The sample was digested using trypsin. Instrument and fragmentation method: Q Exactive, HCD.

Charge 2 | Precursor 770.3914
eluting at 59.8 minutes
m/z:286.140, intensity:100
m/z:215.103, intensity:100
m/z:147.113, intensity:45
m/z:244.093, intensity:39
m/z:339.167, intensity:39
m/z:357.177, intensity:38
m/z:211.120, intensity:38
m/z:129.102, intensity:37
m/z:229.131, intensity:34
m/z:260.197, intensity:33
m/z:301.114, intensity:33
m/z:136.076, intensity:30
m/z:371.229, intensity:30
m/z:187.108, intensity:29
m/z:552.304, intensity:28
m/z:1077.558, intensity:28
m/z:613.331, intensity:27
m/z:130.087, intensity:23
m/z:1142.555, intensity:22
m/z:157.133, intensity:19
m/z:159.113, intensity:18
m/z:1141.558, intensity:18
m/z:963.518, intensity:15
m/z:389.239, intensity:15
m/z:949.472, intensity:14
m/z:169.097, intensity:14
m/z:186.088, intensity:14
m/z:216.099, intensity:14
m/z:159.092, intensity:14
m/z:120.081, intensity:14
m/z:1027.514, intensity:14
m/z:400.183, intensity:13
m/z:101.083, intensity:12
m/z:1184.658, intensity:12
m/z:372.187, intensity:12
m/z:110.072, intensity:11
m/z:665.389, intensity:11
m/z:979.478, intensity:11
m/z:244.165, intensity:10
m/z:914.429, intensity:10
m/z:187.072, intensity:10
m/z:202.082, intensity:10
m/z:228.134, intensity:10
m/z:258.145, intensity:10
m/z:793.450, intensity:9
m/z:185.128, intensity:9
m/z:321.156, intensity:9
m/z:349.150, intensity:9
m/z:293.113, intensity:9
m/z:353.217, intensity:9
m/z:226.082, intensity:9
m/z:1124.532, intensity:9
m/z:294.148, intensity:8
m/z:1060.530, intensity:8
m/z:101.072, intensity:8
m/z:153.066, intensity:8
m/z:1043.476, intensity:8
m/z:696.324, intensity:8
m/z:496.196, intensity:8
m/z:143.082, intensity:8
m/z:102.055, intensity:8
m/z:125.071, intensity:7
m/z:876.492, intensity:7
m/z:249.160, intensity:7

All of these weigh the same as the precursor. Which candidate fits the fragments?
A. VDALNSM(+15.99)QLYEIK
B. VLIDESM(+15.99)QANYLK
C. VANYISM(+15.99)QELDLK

A

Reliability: 0.99
Annotated peaks:
y1: 147.113
y2: 260.197
y3: 389.239
y4: 552.304
y5: 665.389
y6: 793.450
y8: 1027.514
y9: 1141.558
b2: 215.103
b3: 286.140
y1-H2O: 129.102
y1-NH3: 130.087
y3-H2O: 371.229
y8-CH4SO: 963.518
y9-CH4SO: 1077.558
y9-NH3: 1124.532
a2: 187.108
a3: 258.145
internal AL-CO: 157.133
internal AL: 185.128
internal DA: 187.072
internal NS: 202.082
internal LN: 228.134
internal YE: 293.113
immonium Q: 101.072
immonium E: 102.055
immonium Y: 136.076
y9 iso1: 1142.555